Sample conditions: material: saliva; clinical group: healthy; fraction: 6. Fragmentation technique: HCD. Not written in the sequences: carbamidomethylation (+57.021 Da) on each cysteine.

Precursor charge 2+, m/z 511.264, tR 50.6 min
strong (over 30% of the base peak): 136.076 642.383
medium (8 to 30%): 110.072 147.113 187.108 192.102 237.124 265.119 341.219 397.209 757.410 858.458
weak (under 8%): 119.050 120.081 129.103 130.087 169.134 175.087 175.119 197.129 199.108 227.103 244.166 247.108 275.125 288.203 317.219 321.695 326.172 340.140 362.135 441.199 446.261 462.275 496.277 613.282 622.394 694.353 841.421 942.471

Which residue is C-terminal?
Lysine, K.

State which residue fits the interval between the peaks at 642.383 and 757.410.
The observed gap, 115.027, agrees with the residue mass of aspartate (D), 115.027.

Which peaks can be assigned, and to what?
- 129.103: y1-H2O+
- 130.087: y1-NH3+
- 136.076: imm(Y)
- 147.113: y1+
- 169.134: internal PV-CO
- 197.129: internal PV
- 237.124: a2+
- 247.108: b2-H2O+
- 265.119: b2+
- 317.219: y3+
- 321.695: y6++
- 326.172: internal PVE
- 362.135: b3-H2O+
- 397.209: internal PVEA
- 441.199: internal DPVE
- 446.261: y4+
- 496.277: internal PVEAV
- 642.383: y6+
- 757.410: y7+
- 858.458: y8+

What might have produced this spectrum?
YTDPVEAVK
Estimated probability: 0.99

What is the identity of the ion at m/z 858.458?
You are looking at y8+ at m/z 858.458, which corresponds to the last 8 residues (TDPVEAVK), charge 1+.